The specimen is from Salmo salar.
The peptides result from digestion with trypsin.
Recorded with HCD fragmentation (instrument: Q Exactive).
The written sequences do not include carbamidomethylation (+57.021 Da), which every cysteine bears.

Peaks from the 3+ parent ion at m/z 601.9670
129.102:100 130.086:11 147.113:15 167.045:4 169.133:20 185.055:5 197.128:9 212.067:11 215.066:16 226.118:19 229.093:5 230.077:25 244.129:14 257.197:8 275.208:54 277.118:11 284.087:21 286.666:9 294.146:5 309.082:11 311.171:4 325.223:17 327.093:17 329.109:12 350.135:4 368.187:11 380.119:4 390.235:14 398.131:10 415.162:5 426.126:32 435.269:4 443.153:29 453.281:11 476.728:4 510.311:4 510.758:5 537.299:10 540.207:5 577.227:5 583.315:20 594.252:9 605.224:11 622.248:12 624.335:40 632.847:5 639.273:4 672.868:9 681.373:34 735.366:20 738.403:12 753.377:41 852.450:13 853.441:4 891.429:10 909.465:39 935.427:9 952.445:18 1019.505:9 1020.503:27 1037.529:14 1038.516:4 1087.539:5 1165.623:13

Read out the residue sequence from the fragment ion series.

Precursor at m/z 601.9670 and 3+, hence neutral mass 1802.879 Da.

y ladder as read from the C-terminus, with water plus a proton (19.018) as the base:
y1 147.113: +128.095 = K
y2 275.208: +128.095 = K
y3 390.235: +115.027 = D
y4 537.299: +147.064 = F
y5 624.335: +87.036 = S
y6 753.377: +129.042 = E
y7 852.450: +99.073 = V
y8 909.465: +57.015 = G
y9 1037.529: +128.064 = Q
y10 1165.623: +128.094 = K
Delta (MH+ - last y): 638.26 = unidentified residues

From a start of one proton (1.007), the b ions read from the N-terminal end:
b 215.066: +214.059 = unidentified residues
b 329.109: +114.043 = N
b 443.153: +114.044 = N
b 540.207: +97.054 = P
b 639.273: +99.066 = V
b 952.445: +313.172 = unidentified residues

Partial sequence: [214.059]NNPVKQGVESFDKK.

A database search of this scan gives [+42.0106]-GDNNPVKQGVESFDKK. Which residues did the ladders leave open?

The gap of 214.059 is [+42.0106]-GD, calculated 214.059.
Whole peptide: calculated 1802.880 Da, measured 1802.879.

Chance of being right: 99%
Fragment annotation: 129.102 y1-H2O, 275.208 y2, 753.377 y6, 624.335 y5, 909.465 y8, 681.373 y12++, 426.126 b4-NH3, 443.153 b4, 1020.503 y9-NH3, 230.077 internal DN, 735.366 y6-H2O, 583.315 y10++, 169.133 internal PV-CO, 952.445 b9, 325.223 internal PVK, 215.066 b2, 147.113 y1, 244.129 internal DK, 1037.529 y9, 390.235 y3, 1165.623 y10, 852.450 y7, 622.248 b6-NH3, 329.109 b3, 738.403 y13++, 130.086 y1-NH3, 368.187 y6-H2O++, 453.281 internal PVKQ, 537.299 y4, 197.128 internal PV, 935.427 b9-NH3, 672.868 y12-NH3++, 1019.505 y9-H2O, 257.197 y2-H2O, 540.207 b5, 510.758 y9-NH3++, 229.093 internal NN, 632.847 y11++, 639.273 b6, 350.135 internal SFD, 311.171 internal NPV, 476.728 b9++